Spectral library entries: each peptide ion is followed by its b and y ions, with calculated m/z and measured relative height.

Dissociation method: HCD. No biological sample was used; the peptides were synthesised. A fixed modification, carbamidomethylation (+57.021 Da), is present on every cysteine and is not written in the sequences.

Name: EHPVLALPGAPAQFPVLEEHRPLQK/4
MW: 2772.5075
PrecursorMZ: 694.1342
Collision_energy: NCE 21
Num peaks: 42
147.113 1 y1
267.109 3 b2
324.179 2 b6(2+)
380.721 5 b7(2+)
389.738 1 y6(2+)
429.248 3 b8(2+)
449.258 1 y11(3+)
454.259 1 y7(2+)
457.758 15 b9(2+)
463.230 1 b4
485.308 1 y4
493.277 12 b10(2+)
498.281 1 y12(3+)
540.967 1 y13(3+)
541.803 2 b11(2+)
575.322 1 y9(2+)
576.314 2 b5
577.322 1 b12(2+)
596.997 69 y15(3+)
620.676 4 y16(3+)
641.351 1 b13(2+)
647.351 24 b6
672.034 100 y18(3+)
673.383 9 y11(2+)
709.729 3 y19(3+)
714.885 1 b14(2+)
746.917 5 y12(2+)
760.435 46 b7
778.468 1 y6
810.946 6 y13(2+)
836.476 1 y23(3+)
846.465 5 y14(2+)
857.488 1 b8
894.991 61 y15(2+)
914.509 7 b9
930.510 2 y16(2+)
959.021 7 y17(2+)
985.547 13 b10
998.531 1 b19(2+)
1007.547 18 y18(2+)
1036.553 1 y8
1345.759 1 y11

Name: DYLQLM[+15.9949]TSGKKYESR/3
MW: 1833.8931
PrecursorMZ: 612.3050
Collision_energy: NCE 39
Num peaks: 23
175.119 24 y1
262.151 100 y2
279.098 87 b2
341.680 3 y5(2+)
391.194 21 y3
392.182 11 b3
405.727 4 y6(2+)
434.238 8 y7(2+)
477.754 22 y8(2+)
528.278 28 y9(2+)
554.257 59 y4
601.795 19 y10(2+)
658.337 19 y11(2+)
682.352 76 y5
722.367 4 y12(2+)
722.861 3 b12(2+)
778.909 3 y13(2+)
810.447 12 y6
867.468 34 y7
954.500 39 y8
1055.548 44 y9
1202.583 6 y10
1315.667 2 y11

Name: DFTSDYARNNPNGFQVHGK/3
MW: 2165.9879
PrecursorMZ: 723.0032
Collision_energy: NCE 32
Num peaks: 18
147.113 13 y1
204.134 23 y2
263.103 61 b2
341.193 44 y3
364.150 22 b3
440.262 16 y4
492.257 26 y9(2+)
684.350 14 y12(2+)
715.389 6 y6
719.869 22 y13(2+)
772.410 23 y7
801.400 48 y14(2+)
858.914 41 y15(2+)
886.453 11 y8
902.430 83 y16(2+)
952.954 100 y17(2+)
983.506 18 y9
1184.497 16 b10

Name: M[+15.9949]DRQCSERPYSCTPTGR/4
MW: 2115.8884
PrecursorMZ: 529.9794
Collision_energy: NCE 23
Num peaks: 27
175.119 1 y1
215.624 25 y4(2+)
232.140 2 y2
266.148 3 y5(2+)
274.118 1 b4(2+)
333.188 6 y3
346.163 1 y6(2+)
354.134 2 b5(2+)
360.483 1 b8(3+)
430.241 100 y4
447.189 1 b10(3+)
476.199 6 b11(3+)
531.289 12 y5
540.221 2 b8(2+)
547.229 1 b4
563.226 1 b13(3+)
597.788 1 y10(2+)
618.949 3 y15(3+)
657.292 3 y16(3+)
662.309 3 y11(2+)
670.280 11 b10(2+)
691.319 2 y6
705.825 7 y12(2+)
713.796 25 b11(2+)
785.840 2 y13(2+)
793.811 36 b12(2+)
844.335 20 b13(2+)

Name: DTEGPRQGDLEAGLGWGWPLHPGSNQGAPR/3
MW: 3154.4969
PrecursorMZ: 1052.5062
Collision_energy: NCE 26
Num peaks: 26
272.172 6 y2
442.223 6 y9(2+)
510.752 9 y10(2+)
615.821 62 y12(2+)
663.800 6 b13(2+)
708.860 5 y13(2+)
737.371 5 y14(2+)
748.852 7 b15(2+)
830.411 5 y15(2+)
858.921 7 y16(2+)
870.403 22 b17(2+)
883.438 100 y9
956.407 20 b9
963.442 5 b18(2+)
979.493 7 y19(2+)
1020.497 22 y10
1044.014 8 y20(2+)
1100.556 7 y21(2+)
1137.040 57 b21(2+)
1198.533 7 b11
1230.634 57 y12
1326.592 15 b13
1439.676 7 b14
1496.698 7 b15
1739.798 7 b17
1925.878 9 b18

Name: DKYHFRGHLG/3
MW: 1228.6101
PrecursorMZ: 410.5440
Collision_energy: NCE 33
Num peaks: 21
189.123 45 y2
192.106 1 y4(2+)
244.129 13 b2
270.156 1 y5(2+)
272.629 1 b4(2+)
326.182 3 y3
343.690 7 y6(2+)
383.204 4 y4
407.193 7 b3
412.220 100 y7(2+)
424.214 2 b6(2+)
452.725 4 b7(2+)
493.751 80 y8(2+)
521.254 68 b8(2+)
539.305 6 y5
544.251 3 b4
557.799 4 y9(2+)
686.373 35 y6
823.432 9 y7
904.442 3 b7
986.495 1 y8

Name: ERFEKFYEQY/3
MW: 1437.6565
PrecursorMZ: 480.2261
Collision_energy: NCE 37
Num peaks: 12
182.081 100 y1
286.151 18 b2
310.140 3 y2
345.682 8 b5(2+)
419.216 18 b6(2+)
433.219 10 b3
500.748 23 b7(2+)
562.262 72 b4
565.269 8 b8(2+)
690.357 50 b5
837.425 19 b6
1000.489 4 b7

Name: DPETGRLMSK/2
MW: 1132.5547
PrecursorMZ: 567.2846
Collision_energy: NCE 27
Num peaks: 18
147.113 3 y1
213.087 2 b2
234.145 4 y2
342.130 3 b3
365.185 1 y3
396.723 1 y7(2+)
443.177 1 b4
461.245 3 y8(2+)
478.269 1 y4
494.232 1 b9(2+)
509.771 100 y9(2+)
656.300 1 b6
691.392 4 y6
769.384 1 b7
792.440 6 y7
900.424 3 b8
921.482 5 y8
987.456 2 b9

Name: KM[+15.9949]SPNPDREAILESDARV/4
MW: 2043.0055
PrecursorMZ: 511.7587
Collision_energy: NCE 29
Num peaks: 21
118.086 9 y1
274.145 7 y5(2+)
274.187 4 y2
276.138 2 b2
287.636 2 b5(2+)
345.224 30 y3
363.170 2 b3
381.513 2 b10(3+)
395.209 2 y7(2+)
460.251 15 y4
536.248 2 b9(2+)
547.283 53 y5
571.767 46 b10(2+)
574.265 3 b5
628.309 100 b11(2+)
676.326 40 y6
684.851 32 b12(2+)
735.881 7 y13(2+)
749.372 8 b13(2+)
789.410 6 y7
1142.526 2 b10

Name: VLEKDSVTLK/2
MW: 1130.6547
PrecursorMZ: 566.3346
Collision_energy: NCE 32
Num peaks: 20
147.113 84 y1
213.160 59 b2
260.197 30 y2
342.202 12 b3
361.245 21 y3
395.737 9 y7(2+)
436.740 4 b8(2+)
460.258 29 y8(2+)
470.297 3 b4
516.800 87 y9(2+)
547.345 14 y5
585.324 11 b5
662.372 37 y6
672.356 7 b6
771.425 12 b7
790.467 49 y7
872.472 16 b8
919.509 100 y8
985.556 12 b9
1032.594 22 y9

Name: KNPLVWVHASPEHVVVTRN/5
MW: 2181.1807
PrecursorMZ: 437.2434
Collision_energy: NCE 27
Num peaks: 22
133.061 52 y1
243.145 25 b2
340.198 74 b3
390.210 10 y3
412.741 14 y7(2+)
449.237 80 y12(3+)
453.282 77 b4
482.260 44 y13(3+)
489.278 48 y4
499.265 14 b13(3+)
525.788 24 y9(2+)
544.286 74 y14(3+)
565.311 10 b15(3+)
569.304 36 y10(2+)
577.309 87 y15(3+)
588.346 100 y5
604.823 32 y11(2+)
673.352 88 y12(2+)
687.415 52 y6
722.886 32 y13(2+)
824.474 14 y7
1050.569 15 y9